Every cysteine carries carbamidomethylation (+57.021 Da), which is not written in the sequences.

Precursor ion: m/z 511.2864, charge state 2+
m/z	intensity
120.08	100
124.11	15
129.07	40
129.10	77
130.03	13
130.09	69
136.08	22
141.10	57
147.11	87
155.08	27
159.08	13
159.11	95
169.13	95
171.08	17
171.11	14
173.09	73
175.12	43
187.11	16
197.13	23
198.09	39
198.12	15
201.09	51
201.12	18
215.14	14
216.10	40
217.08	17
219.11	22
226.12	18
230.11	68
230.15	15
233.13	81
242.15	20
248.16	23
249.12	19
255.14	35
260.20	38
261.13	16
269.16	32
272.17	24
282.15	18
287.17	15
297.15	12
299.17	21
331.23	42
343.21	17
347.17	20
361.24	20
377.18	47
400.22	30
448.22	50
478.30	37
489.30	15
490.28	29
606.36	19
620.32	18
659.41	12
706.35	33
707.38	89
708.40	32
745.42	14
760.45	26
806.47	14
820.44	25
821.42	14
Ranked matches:
#1 AGSVTQFAIK 99%
Modified residues: none | Chemical formula: C46H76N12O14 | Mass error: -2.1 ppm | Explained intensity: 34% | Bond coverage: 7 of 9
Peak identities: 120.08 -> immonium F; 129.07 -> b2; 129.10 -> y1-H2O; 130.09 -> y1-NH3; 147.11 -> y1; 198.09 -> b3-H2O; 216.10 -> b3; 260.20 -> y2; 297.15 -> b4-H2O; 331.23 -> y3; 347.17 -> int(QFA); 377.18 -> int(TQF); 448.22 -> int(TQFA); 478.30 -> y4; 606.36 -> y5; 806.47 -> y7
Probably co-isolated: M[Oxidation]ITGIQITK, 2+, precursor 510.79. Ions: 248.16 -> y2; 261.13 -> b2; 361.24 -> y3; 489.30 -> y4; 659.41 -> y6; 760.45 -> y7

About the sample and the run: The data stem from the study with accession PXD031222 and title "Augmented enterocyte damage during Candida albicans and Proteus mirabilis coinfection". Species listed for the study: Candida albicans and Proteus mirabilis HI4320. Conditions of this sample: strain: HI4320; medium: KBM cell culture medium; treatment: none (unconditioned medium); time: 5 h. Digestion of the proteins employed trypsin. Data acquired on Q Exactive HF.